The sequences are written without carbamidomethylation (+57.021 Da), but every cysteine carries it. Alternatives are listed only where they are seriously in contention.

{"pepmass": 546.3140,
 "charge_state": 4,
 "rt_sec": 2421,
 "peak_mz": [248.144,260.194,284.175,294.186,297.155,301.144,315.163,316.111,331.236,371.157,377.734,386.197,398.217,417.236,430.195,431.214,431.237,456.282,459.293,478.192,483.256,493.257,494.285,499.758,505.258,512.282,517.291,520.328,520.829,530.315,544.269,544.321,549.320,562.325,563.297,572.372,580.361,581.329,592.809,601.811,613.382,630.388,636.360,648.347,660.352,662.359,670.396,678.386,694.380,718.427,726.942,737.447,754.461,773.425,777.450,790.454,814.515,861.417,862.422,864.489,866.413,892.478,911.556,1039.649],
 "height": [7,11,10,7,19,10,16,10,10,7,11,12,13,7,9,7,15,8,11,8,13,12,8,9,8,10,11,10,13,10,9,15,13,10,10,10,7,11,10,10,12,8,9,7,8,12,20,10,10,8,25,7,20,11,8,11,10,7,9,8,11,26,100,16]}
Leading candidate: HPVTGAPLKGEDLIPLIFHK, 0.90
Modified residues: none
Elemental formula: C103H164N26O26
Calculated mass: 2181.2310 Da
Observed mass: 2181.227 Da
Residues whose order the peaks leave open: H1-A6, K9-D12, P15-L16, H19-K20
Assignments: 284.175: y2; 431.237: y3; 544.321: y4; 754.461: y6; 377.734: y6^2+; 563.297: b6; 660.352: b7; 773.425: b8; 601.811: b12^2+; 737.447: y6-NH3; 592.809: b12-H2O^2+
Likely interfering peptide: AILNSVKPELLQALK (3+), giving 331.236: y3; 459.293: y4; 911.556: y8; 1039.649: y9

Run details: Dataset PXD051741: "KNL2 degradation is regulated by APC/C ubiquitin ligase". The sample analysed here came from Arabidopsis thaliana. Sample conditions: extract: IgG bead affinity purification, in-gel tryptic digest. Peptides were generated by digestion with trypsin. The peptides were measured on maXis.